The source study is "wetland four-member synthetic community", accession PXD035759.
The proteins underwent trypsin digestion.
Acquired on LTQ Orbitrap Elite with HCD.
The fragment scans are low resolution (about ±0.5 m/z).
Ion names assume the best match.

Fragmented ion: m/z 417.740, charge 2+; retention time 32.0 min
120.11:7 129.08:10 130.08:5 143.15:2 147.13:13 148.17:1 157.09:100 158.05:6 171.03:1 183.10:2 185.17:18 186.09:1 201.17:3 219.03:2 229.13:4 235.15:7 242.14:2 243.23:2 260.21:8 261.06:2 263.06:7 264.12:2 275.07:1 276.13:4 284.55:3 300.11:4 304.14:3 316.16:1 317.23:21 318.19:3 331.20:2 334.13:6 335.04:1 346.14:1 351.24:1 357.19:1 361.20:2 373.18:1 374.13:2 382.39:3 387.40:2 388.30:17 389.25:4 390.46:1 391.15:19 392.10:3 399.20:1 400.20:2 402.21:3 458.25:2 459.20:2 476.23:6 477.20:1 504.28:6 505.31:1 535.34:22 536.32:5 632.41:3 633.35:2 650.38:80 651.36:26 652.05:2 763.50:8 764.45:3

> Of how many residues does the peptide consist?
8 residues.

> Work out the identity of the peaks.
120.11 = imm F, 129.08 = y(1)-H2O, 147.13 = y(1), 157.09 = a(2), 185.17 = b(2), 260.21 = y(2), 317.23 = y(3), 382.39 = y(7)^2+, 388.30 = y(4), 389.25 = y(4) M+1, 535.34 = y(5), 536.32 = y(5) M+1, 632.41 = y(6)-H2O, 650.38 = y(6), 651.36 = y(6) M+1, 763.50 = y(7), 764.45 = y(7) M+1

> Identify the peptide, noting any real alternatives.
ALDFAGLK - 99%